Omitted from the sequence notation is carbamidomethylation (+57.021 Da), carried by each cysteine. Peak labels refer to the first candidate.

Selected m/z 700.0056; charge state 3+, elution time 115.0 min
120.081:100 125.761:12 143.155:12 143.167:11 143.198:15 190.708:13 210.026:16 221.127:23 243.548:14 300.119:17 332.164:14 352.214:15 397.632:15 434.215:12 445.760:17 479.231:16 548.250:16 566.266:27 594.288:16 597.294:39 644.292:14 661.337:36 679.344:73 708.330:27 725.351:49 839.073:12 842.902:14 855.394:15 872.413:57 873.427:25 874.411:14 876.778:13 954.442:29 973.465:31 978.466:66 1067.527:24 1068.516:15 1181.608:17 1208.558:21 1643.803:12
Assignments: 120.081 = F immonium | 679.344 = b6 | 978.466 = b9 | 872.413 = y7 | 725.351 = y6 | 597.294 = y5 | 661.337 = b6-H2O | 973.465 = y8 | 708.330 = y6-NH3 | 566.266 = b5 | 1208.558 = b11-H2O | 300.119 = internal PSD | 479.231 = b4 | 548.250 = b5-H2O | 352.214 = y3 | 855.394 = y7-NH3
Peptide call: NLNHSLPSDFTFQNMNSK[Label:2H(4)] 99%
Mods: a SILAC label on K18
Elemental formula: C90H132[2H]4N26O30S
Calculated mass: 2096.9887 Da
Precursor mass error: +3.0 ppm
Intensity explained: 61%
Bond coverage: 9 of 17
Precursor neutral mass: 2096.995 Da
Residues the ladder does not order: N1-H4, P7-D9, N14-M15, N16-K18

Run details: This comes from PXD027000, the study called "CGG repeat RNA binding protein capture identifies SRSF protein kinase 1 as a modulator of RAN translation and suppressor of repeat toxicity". The origin of the sample is Homo sapiens. Proteolysis was carried out with trypsin. Fragmentation: HCD; instrument: Orbitrap Fusion.